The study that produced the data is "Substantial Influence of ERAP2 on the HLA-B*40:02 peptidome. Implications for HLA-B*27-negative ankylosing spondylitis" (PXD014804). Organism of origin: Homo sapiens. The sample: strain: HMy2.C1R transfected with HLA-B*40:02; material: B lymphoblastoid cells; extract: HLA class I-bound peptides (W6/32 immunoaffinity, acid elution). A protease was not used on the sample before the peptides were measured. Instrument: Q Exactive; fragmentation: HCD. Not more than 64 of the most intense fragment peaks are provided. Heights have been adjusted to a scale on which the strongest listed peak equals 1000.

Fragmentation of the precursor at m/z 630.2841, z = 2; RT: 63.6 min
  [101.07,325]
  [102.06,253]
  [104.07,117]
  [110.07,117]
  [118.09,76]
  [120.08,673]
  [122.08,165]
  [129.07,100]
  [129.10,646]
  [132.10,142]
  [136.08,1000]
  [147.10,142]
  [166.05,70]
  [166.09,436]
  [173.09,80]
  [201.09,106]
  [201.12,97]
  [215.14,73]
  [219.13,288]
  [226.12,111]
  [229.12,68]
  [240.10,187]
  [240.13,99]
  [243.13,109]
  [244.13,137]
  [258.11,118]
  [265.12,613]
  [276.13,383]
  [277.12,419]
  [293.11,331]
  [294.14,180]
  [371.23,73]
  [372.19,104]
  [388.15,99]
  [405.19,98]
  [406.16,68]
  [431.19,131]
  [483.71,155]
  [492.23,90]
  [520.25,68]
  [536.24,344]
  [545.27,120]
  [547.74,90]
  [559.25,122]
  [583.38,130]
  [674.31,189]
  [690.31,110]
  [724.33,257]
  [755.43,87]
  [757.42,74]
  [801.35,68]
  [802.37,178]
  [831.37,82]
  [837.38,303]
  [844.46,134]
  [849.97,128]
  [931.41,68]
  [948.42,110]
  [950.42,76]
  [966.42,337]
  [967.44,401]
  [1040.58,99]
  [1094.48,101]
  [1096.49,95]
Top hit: YEKDPGFEQF
Match confidence: 99%
PTMs: none; Formula: C59H78N12O19; Monoisotopic mass: 1258.5506 Da; Precursor neutral mass: 1258.554 Da; Order not fixed by the main ion series: K3-D4, P5-G6
Fragment assignments:
- imm Q, 101.07
- imm E, 102.06
- imm F, 120.08
- imm Y, 136.08
- y1+, 166.09
- EQ-H2O internal, 240.10
- KD internal, 244.13
- EQ internal, 258.11
- a2+, 265.12
- y2-H2O+, 276.13
- y2-NH3+, 277.12
- b2+, 293.11
- y2+, 294.14
- y3-NH3+, 406.16
- PGFE internal, 431.19
- b8++, 483.71
- b4+, 536.24
- b9++, 547.74
- PGFEQ internal, 559.25
- b6+, 690.31
- y6+, 724.33
- b7+, 837.38
- b8-H2O+, 948.42
- y8-NH3+, 950.42
- b8+, 966.42
- y8+, 967.44
- b9+, 1094.48
- y9+, 1096.49